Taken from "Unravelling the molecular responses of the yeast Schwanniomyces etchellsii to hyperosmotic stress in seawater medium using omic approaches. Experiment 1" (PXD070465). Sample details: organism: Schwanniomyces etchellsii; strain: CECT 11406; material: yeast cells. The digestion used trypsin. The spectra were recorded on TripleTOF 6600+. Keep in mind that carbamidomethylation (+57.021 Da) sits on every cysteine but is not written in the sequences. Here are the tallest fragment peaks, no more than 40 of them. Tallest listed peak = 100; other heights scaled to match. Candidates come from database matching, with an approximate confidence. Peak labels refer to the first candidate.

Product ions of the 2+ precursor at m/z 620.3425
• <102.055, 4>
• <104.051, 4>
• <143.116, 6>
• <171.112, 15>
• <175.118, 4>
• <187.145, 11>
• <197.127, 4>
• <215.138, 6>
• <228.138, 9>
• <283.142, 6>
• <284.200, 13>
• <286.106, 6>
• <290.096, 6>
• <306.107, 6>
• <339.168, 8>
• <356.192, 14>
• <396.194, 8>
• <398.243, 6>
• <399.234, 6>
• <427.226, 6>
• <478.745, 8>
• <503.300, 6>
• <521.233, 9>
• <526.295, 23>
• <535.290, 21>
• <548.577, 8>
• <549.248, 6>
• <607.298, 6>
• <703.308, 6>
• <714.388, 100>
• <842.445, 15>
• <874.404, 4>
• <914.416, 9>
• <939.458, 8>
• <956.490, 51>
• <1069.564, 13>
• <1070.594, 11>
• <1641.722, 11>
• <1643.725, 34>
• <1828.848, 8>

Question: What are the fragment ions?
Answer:
175.118  y1+ +R
503.300  y4+ +SQI
714.388  y6+ +PN
842.445  y7+ +Q
956.490  y8+ +N
478.745  y8++
1069.564  y9+ +I
535.290  y9++
171.112  b2+ +AV
284.200  b3+ +I
398.243  b4+ +N
526.295  b5+ +Q
399.234  y3-NH3+
939.458  y8-NH3+
143.116  a2+
356.192  internal-INQ

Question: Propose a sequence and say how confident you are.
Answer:
#1 AVINQPNSQIR (99%)